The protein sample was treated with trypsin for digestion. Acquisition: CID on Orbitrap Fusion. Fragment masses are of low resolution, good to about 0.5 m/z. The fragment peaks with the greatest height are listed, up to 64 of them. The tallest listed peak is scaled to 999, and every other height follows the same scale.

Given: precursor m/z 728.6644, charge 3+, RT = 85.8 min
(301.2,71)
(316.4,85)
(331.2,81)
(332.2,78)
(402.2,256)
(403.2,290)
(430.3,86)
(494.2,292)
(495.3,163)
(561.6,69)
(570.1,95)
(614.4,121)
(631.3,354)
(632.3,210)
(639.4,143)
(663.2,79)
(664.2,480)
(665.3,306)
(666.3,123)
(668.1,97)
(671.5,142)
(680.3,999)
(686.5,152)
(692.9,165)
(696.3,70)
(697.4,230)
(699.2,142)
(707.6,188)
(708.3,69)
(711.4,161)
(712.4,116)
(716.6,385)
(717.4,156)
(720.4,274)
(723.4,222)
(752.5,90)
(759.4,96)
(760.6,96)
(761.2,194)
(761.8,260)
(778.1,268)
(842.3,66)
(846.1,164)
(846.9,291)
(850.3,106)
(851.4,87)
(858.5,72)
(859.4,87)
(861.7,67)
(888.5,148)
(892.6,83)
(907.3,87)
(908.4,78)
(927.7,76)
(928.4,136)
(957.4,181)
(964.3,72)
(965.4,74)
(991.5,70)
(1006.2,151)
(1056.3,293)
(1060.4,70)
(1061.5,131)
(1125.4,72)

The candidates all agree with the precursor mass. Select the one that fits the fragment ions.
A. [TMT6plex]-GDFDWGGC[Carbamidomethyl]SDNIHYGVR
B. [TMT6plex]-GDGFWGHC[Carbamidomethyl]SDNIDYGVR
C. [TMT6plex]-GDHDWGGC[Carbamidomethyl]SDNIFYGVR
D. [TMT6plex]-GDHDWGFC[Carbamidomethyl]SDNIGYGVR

Option A. How many b and y ions does each candidate match? 16 for A, 7 for B, 5 for C and 9 for D.

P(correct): 0.98
Peak identities:
y5(2+): 316.4
y3: 331.2
b2: 402.2
y4: 494.2
y5: 631.3
y11(2+): 639.4
b4: 664.2
y12(2+): 668.1
y13(2+): 761.2
b13(2+): 846.1
b5: 850.3
y7: 858.5
b6: 907.3
b14(2+): 927.7
b7: 964.3
y9: 1060.4